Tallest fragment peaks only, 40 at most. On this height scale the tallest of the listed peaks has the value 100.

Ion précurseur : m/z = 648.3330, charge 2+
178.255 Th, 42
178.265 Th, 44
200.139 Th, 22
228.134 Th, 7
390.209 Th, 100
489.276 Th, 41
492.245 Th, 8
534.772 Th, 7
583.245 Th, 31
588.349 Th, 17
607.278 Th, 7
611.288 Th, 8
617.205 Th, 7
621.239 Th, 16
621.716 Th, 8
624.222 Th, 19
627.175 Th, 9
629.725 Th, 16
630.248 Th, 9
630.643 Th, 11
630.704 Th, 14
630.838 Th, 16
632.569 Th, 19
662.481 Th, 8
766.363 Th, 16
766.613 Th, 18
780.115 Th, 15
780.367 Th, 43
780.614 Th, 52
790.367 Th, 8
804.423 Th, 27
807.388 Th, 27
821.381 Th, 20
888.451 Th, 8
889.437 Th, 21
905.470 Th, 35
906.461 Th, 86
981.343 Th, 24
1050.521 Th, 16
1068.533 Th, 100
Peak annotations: 200.14 a2, 228.13 b2, 390.21 y3, 489.28 y4, 492.25 b4, 534.77 y9^2+, 588.35 y5, 790.37 b7-17, 804.42 y7, 807.39 b7, 888.45 b8-18, 889.44 b8-17, 905.47 y8, 906.46 b8, 1050.52 y9-18, 1068.53 y9
Ranked matches:
* NIYTSEVVSQR 99%
Modifications: none | Chemical formula: C55H90N16O20 | Theoretical neutral mass: 1294.6517 Da | Explained intensity: 53% | From protein: C3 and PZP-like alpha-2-macroglobulin domain-containing protein 8 (CPAMD8, Q8IZJ3) | Organism: Homo sapiens | Measured neutral mass: 1294.651 Da | Residues the ladder does not order: N1-I2, S5-E6, S9-R11

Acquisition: In terms of species, the sample is from Homo sapiens. Sample conditions: material: brain tumor tissue; clinical group: medulloblastoma; extract: HLA class I immunoprecipitation (W6/32). Enzyme field: none; sample not digested. Tandem mass spectra were obtained on Orbitrap Fusion Lumos by means of CID fragmentation.